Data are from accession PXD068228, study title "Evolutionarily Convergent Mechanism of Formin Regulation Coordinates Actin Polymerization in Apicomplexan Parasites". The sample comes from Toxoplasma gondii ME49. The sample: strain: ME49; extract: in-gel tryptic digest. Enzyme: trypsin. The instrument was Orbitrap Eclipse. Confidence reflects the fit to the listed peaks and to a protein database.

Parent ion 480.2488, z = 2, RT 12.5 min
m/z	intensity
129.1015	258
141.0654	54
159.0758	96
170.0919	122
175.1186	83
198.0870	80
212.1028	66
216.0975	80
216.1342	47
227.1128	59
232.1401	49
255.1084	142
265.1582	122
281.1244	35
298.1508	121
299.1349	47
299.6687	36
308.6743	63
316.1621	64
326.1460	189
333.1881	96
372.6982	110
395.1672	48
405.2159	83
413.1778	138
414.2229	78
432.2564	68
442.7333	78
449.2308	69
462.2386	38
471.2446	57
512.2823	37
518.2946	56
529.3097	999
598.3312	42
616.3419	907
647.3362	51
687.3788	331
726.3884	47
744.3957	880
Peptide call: GGTGASPVTGR
Match confidence: firm, 99%
Modifications: none
Molecular formula: C38H66N14O15
Error: -0.2 ppm
Explained intensity: 80%
Bonds covered: 8 of 10
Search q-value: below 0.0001
Protein match: Calcium-dependent protein kinase 1 (CDPK2A, S8F5F3)
Residues: 195-205
Ion assignments:
129.1015	258	unknown
141.0654	54	int. GT-H2O
159.0758	96	int. GT
170.0919	122	unknown
175.1186	83	y1+
198.0870	80	b3-H2O+
212.1028	66	unknown
216.0975	80	b3+
216.1342	47	unknown
227.1128	59	unknown
232.1401	49	y2+
255.1084	142	b4-H2O+
265.1582	122	y5++
281.1244	35	unknown
298.1508	121	unknown
299.1349	47	unknown
299.6687	36	y6-H2O++
308.6743	63	y6++
316.1621	64	y3-NH3+
326.1460	189	b5-H2O+
333.1881	96	y3+
372.6982	110	unknown
395.1672	48	unknown
405.2159	83	unknown
413.1778	138	b6-H2O+
414.2229	78	y9-H2O++
432.2564	68	y4+
442.7333	78	y10-H2O++
449.2308	69	unknown
462.2386	38	unknown
471.2446	57	prec-H2O++
512.2823	37	y5-NH3+
518.2946	56	unknown
529.3097	999	y5+
598.3312	42	y6-H2O+
616.3419	907	y6+
647.3362	51	unknown
687.3788	331	y7+
726.3884	47	y8-H2O+
744.3957	880	y8+